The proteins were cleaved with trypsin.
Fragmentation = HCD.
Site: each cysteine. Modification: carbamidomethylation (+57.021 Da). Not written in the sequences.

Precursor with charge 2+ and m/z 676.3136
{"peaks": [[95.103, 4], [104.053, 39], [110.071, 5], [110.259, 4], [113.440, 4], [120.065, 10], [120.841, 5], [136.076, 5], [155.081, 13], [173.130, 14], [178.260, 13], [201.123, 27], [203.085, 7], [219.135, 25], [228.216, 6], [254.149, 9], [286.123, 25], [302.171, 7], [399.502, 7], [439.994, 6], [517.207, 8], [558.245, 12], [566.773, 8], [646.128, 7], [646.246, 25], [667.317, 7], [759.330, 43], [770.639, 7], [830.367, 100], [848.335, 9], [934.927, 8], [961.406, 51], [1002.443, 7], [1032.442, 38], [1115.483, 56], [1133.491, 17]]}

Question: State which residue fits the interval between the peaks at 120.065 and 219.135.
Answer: Measured gap 99.070 versus residue mass 99.068: a match to valine (V).

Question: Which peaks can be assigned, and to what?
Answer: y1 +T = 120.065, y2 +V = 219.135, b4 = 517.207, b5 +E = 646.246, b6 +I = 759.330, b7 +A = 830.367, b8 +M = 961.406, b9 +A = 1032.442, b10 +T = 1133.491, y2-H2O = 201.123, y3-H2O = 302.171, b10-H2O = 1115.483, b10-H2O++ = 558.245, AM internal = 203.085, imm. M = 104.053, imm. H = 110.071, imm. Y = 136.076

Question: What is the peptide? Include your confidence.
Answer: YSHEEIAMATVT, 99%